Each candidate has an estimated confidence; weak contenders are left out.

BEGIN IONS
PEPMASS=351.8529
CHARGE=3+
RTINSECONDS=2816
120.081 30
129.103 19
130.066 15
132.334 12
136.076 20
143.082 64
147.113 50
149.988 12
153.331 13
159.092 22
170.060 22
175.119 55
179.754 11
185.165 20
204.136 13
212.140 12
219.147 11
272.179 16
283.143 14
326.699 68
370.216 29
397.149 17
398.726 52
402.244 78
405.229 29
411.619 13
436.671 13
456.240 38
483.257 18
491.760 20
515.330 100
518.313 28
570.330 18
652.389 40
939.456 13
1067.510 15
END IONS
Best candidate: AADGSHINIR
Certainty: very high, 99%
Modified residues: none
Chemical formula: C43H72N16O15
Error: +0.5 ppm
Explained intensity: 55%
Bond coverage: 8 of 9
Stretches of unproven order: N8-I9
Labelled peaks:
* 143.08 = b_2
* 175.12 = y_1
* 326.70 = y_5++
* 370.22 = y_6++
* 397.15 = int(DGSH)
* 398.73 = y_7++
* 402.24 = y_3
* 456.24 = y_8++
* 491.76 = y_9++
* 515.33 = y_4
* 652.39 = y_5

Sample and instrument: The peptides result from digestion with trypsin. What were the spectra measured on? Q Exactive HF.